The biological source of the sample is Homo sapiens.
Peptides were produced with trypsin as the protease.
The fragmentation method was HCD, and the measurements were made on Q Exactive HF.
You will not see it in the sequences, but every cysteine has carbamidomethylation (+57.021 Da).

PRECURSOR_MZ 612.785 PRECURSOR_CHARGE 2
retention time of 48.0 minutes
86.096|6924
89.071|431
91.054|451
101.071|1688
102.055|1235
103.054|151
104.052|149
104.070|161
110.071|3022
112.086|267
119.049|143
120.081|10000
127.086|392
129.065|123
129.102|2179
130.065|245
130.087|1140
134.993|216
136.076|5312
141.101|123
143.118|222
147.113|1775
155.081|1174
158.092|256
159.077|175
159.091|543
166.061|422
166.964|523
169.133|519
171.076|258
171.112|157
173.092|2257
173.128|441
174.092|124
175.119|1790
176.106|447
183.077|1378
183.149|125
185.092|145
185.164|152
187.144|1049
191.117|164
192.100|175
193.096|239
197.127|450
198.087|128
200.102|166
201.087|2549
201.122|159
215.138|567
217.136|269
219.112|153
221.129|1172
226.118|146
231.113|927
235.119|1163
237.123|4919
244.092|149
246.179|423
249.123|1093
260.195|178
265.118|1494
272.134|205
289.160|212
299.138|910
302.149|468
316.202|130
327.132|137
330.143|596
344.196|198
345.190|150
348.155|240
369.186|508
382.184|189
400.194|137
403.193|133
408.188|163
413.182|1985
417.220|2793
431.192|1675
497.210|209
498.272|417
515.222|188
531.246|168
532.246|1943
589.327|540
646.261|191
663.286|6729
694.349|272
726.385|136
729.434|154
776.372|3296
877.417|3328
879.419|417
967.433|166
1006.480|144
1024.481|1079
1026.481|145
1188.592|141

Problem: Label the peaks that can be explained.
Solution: imm. F = 120.081, imm. L/I = 86.096, y5 = 663.286, y7 = 877.417, y6 = 776.372, y3 = 417.220, b2 = 201.087, a2 = 173.092, y4 = 532.246, y1 = 175.119, imm. Q = 101.071, b4-H2O = 431.192, b2-H2O = 183.077, a1 = 102.055, internal-FT-CO = 221.129, internal-FT = 249.123, y8 = 1024.481, internal-TI-CO = 187.144, internal-FT-H2O = 231.113, b3-H2O = 330.143, internal-TI = 215.138, internal-TI-H2O = 197.127, imm. R-NH3 = 112.086, y1-NH3 = 158.092, b3 = 348.155, y2 = 289.160, y2-NH3 = 272.134, y5-NH3 = 646.261, y4-NH3 = 515.222, internal-AF-CO = 191.117, internal-AF = 219.112, internal-DQ = 244.092, imm. M = 104.052, y8-H2O = 1006.480, y3-NH3 = 400.194

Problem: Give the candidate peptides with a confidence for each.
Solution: EAFTIMDQNR
Chance of being right: 0.99

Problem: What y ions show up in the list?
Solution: y1, y2, y3, y4, y5, y6, y7 and y8.